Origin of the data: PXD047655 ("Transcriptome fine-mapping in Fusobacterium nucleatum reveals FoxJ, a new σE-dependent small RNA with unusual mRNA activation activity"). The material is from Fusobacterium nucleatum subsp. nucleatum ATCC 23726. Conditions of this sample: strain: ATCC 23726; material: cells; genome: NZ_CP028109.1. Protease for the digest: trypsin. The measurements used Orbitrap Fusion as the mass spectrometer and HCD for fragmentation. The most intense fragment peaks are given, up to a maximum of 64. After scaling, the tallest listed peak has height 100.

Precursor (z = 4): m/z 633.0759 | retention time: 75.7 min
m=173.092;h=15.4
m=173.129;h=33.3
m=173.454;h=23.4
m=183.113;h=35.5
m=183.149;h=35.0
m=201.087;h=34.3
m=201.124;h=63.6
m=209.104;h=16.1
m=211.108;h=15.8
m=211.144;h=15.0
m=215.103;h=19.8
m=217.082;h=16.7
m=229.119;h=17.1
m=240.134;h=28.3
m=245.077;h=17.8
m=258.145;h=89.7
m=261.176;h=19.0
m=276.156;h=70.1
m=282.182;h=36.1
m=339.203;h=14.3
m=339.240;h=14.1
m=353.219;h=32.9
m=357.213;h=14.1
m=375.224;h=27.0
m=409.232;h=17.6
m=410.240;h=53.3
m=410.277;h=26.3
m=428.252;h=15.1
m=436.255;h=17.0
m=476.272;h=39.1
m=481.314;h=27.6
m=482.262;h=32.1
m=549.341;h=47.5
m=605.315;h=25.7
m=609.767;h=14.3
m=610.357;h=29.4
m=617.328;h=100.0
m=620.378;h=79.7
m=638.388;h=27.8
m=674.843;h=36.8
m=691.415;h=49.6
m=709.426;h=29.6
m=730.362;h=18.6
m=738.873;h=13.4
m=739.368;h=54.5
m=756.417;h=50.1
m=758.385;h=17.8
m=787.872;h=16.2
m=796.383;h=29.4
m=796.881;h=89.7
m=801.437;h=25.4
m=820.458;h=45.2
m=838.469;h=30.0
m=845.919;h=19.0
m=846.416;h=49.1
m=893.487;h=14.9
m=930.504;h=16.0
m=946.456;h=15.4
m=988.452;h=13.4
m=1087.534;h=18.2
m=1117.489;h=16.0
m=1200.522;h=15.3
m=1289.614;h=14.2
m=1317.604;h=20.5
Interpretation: EVKPIAAEVDEN[Deamidated]ERFPVETVEK
P(correct): 0.99
PTMs: deamidation on N12
Elemental formula: C111H177N27O40
Error: +3.9 ppm
Intensity explained: 72%
Cleavages seen: 14 of 21
Protein match: Acyl-CoA dehydrogenase, C-terminal domain protein (bcd2, D5RDU9)
Precursor neutral mass: 2528.274 Da
Stretches of unproven order: E1-V2, P4-A6, E13-F15, P16-V17, E21-K22
Fragment ions:
ion	m/z
y(2)	276.16
y(3)	375.22
y(4)	476.27
y(5)	605.32
y(7)	801.44
y(10)^2+	617.33
y(11)^2+	674.84
y(12)^2+	739.37
y(13)^2+	796.88
y(14)^2+	846.42
y(16)^2+	946.46
b(2)	229.12
b(3)	357.21
b(6)	638.39
b(7)	709.43
b(8)	838.47
y(2)-H2O	258.15
y(8)-H2O	930.50
y(12)-H2O^2+	730.36
y(13)-H2O^2+	787.87
b(2)-H2O	211.11
b(3)-H2O	339.20
b(4)-H2O	436.26
b(5)-H2O	549.34
b(6)-H2O	620.38
b(7)-H2O	691.42
b(8)-H2O	820.46
a(2)	201.12
int(AE-CO)	173.09
int(PI-CO)	183.15
int(AE)	201.09
int(PI)	211.14
int(VD)	215.10
int(DE-CO)	217.08
int(DE)	245.08
int(PIA)	282.18
int(KPI)	339.24
int(PIAA)	353.22
int(KPIA)	410.28
int(PIAAE)	482.26